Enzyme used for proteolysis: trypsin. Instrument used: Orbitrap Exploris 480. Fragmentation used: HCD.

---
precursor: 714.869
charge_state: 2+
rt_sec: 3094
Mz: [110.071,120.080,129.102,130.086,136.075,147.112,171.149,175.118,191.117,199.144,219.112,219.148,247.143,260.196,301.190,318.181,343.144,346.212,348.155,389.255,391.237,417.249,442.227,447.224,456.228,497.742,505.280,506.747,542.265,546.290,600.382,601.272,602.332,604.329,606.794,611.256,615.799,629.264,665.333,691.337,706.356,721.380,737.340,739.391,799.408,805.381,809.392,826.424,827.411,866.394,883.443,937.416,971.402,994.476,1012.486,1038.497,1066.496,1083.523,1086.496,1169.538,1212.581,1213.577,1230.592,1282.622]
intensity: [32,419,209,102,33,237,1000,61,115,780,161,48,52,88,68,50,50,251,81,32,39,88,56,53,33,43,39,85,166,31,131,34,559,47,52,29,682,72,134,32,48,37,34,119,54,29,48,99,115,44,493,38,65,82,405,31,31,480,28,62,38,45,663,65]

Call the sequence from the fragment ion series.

The precursor at m/z 714.869, charge 2+, has a neutral mass of 1427.723 Da.

The y ladder begins at 19.018 (water plus a proton) and is read from the C-terminus:
y1 147.112: +128.094 = K
y2 260.196: +113.084 = L/I
y3 391.237: +131.041 = M
y4 505.280: +114.043 = N
y5 602.332: +97.052 = P
y6 739.391: +137.059 = H
y7 826.424: +87.033 = S
y8 883.443: +57.019 = G
y9 1012.486: +129.043 = E
y10 1083.523: +71.037 = A
y11 1230.592: +147.069 = F
Spacing between the final y ion and MH+: 198.14 = possibly V + V

For the b series, read from the N-terminus and start from a proton (1.007):
b2 199.144: +198.137 = possibly V + V
b3 346.212: +147.068 = F
b4 417.249: +71.037 = A
b5 546.290: +129.041 = E
b(n) 1038.497: +492.207 = a stretch that the mass alone does not identify
b(n) 1169.538: +131.041 = M
b(n) 1282.622: +113.084 = L/I
Subtracting water and the last b ion from MH+: 128.10 = K

The steps fix {198.137}FAEGSHPNMLK, where a mass stands for residues that they leave open. I and L are not distinguished.

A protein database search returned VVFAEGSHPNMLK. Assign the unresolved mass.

198.137: VV, 198.137 by calculation
Total: 1427.723 Da calculated, 1427.723 Da from the precursor.

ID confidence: 0.99
Explained peaks: 147.112 = y1 +K | 260.196 = y2 +L | 391.237 = y3 +M | 505.280 = y4 +N | 602.332 = y5 +P | 739.391 = y6 +H | 826.424 = y7 +S | 883.443 = y8 +G | 442.227 = y8^2+ | 1012.486 = y9 +E | 506.747 = y9^2+ | 1083.523 = y10 +A | 542.265 = y10^2+ | 1230.592 = y11 +F | 615.799 = y11^2+ | 665.333 = y12^2+ +V | 199.144 = b2 +VV | 346.212 = b3 +F | 417.249 = b4 +A | 546.290 = b5 +E | 1038.497 = b10 | 1169.538 = b11 +M | 1282.622 = b12 +L | 129.102 = y1-H2O | 130.086 = y1-NH3 | 994.476 = y9-H2O | 497.742 = y9-H2O^2+ | 1066.496 = y10-NH3 | 1212.581 = y11-H2O | 606.794 = y11-H2O^2+ | 809.392 = b8-H2O | 171.149 = a2 | 389.255 = a4 | 706.356 = precursor-NH3^2+ | 191.117 = FA-CO internal | 219.112 = FA internal | 219.148 = VF-CO internal | 247.143 = VF internal | 318.181 = VFA internal | 343.144 = PNM internal | 348.155 = FAE internal | 447.224 = VFAE internal | 456.228 = PNML internal | 110.071 = Imm-H | 120.080 = Imm-F | 1213.577 = y11-H2O iso1